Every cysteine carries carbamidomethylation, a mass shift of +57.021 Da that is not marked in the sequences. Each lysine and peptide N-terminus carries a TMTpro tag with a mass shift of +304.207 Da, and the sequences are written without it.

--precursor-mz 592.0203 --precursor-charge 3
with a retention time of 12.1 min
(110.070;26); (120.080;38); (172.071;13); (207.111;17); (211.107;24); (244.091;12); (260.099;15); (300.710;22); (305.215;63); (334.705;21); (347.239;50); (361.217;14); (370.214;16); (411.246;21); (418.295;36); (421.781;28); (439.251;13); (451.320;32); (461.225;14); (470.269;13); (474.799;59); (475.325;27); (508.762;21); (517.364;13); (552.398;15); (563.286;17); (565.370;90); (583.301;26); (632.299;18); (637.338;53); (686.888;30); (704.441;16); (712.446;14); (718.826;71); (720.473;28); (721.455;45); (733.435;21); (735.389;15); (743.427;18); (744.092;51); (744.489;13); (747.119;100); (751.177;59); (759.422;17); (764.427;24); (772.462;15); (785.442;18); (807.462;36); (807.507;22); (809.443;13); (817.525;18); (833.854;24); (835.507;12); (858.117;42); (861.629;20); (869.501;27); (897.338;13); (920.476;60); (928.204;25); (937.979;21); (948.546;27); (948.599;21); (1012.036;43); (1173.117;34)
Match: LFVGNLNFNK [99%]
Mods: only the fixed ones
Calculated monoisotopic mass: 1773.0434 Da
Explained intensity: 20%
Cleavages seen: 6 of 9
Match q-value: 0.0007
Protein match: Nucleolin (NCL, P19338)
Precursor neutral mass: 1773.039 Da
Peptide ends: one end was not made by the enzyme
Residues whose order the peaks leave open: V3-G4, N7-N9
Annotated peaks: 451.320 = y1; 418.295 = b1; 565.370 = b2; 721.455 = b4; 835.507 = b5; 948.599 = b6; 809.443 = y4-NH3; 807.507 = a5; 120.080 = Imm-F; 305.215 = intact tag

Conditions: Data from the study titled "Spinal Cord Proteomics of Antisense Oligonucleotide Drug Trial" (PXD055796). Material from Homo sapiens was analysed. For digestion, trypsin was used. Fragment spectra were generated by HCD and measured on Orbitrap Astral.